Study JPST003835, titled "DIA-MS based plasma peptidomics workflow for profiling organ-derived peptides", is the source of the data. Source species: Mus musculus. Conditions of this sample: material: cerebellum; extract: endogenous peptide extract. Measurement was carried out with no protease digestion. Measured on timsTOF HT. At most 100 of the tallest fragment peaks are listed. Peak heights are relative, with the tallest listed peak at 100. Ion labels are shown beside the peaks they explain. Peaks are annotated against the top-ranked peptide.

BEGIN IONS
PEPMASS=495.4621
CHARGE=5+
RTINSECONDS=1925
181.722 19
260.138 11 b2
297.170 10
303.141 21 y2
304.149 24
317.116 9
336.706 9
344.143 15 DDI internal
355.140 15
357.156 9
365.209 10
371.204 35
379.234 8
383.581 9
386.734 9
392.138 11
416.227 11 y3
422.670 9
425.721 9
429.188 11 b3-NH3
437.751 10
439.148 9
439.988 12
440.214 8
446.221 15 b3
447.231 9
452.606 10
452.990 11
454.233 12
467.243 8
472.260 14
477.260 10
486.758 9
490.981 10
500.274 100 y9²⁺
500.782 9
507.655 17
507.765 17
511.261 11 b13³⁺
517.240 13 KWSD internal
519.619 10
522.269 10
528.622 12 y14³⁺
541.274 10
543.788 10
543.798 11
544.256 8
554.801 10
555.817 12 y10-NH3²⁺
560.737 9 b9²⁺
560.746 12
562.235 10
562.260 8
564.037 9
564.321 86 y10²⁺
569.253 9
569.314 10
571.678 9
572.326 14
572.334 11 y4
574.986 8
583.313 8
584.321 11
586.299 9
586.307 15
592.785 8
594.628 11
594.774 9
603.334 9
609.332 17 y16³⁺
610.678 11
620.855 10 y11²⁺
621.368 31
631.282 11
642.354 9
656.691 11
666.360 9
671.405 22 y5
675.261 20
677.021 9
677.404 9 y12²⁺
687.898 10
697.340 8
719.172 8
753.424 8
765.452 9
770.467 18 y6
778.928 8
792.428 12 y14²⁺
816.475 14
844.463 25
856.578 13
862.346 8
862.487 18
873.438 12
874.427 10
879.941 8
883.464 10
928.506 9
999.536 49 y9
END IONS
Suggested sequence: MKWSDNKDDILKGGDVVRLFH (99%)
Elemental formula: C110H173N31O32S; Calculated mass: 2472.2584 Da; Precursor mass error: +6.4 ppm; Intensity explained: 35%; Bond coverage: 14 of 20; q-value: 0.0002; Organism: Mus musculus; Precursor neutral mass: 2472.274 Da; Residues the ladder does not order: M1-K2, S4-D5, N6-K7, G14-D15, F20-H21